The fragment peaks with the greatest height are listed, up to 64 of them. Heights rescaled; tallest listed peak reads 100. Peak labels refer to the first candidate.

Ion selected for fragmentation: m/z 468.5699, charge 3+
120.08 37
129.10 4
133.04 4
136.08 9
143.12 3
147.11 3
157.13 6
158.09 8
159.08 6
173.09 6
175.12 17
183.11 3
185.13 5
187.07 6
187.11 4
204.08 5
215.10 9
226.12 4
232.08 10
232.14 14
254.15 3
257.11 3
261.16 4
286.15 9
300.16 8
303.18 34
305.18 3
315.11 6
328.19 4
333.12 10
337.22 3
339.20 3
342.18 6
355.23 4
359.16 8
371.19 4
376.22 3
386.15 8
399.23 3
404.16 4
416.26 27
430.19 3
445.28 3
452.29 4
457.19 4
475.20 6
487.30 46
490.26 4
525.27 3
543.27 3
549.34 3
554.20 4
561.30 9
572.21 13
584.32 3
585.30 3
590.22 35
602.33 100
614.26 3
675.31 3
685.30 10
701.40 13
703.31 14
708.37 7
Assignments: 175.12 -> y1, 232.14 -> y2, 303.18 -> y3, 416.26 -> y4, 487.30 -> y5, 602.33 -> y6, 701.40 -> y7, 232.08 -> b2, 333.12 -> b3, 404.16 -> b4, 475.20 -> b5, 590.22 -> b6, 703.31 -> b7, 158.09 -> y1-NH3, 286.15 -> y3-NH3, 584.32 -> y6-H2O, 585.30 -> y6-NH3, 315.11 -> b3-H2O, 386.15 -> b4-H2O, 457.19 -> b5-H2O, 572.21 -> b6-H2O, 685.30 -> b7-H2O, 133.04 -> a1, 204.08 -> a2, 675.31 -> a7, 157.13 -> internal AL-CO, 159.08 -> internal AD-CO, 173.09 -> internal AT, 185.13 -> internal AL, 187.07 -> internal AD, 300.16 -> internal ADL, 328.19 -> internal DLV, 359.16 -> internal TAAD, 371.19 -> internal AADL
Best hit: C[Carbamidomethyl]ATAADLVDALAGR
Confidence: confident
Modified residues: carbamidomethylation on C1 | Elemental formula: C57H98N18O21S | Error: +0.3 ppm | Intensity explained: 74% | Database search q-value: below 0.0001 | Order taken from the database: C1-A2

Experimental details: Species: Frankia alni ACN14a. Recorded for this sample: strain: ACN14a. Digest: trypsin. Spectrometer: Q Exactive.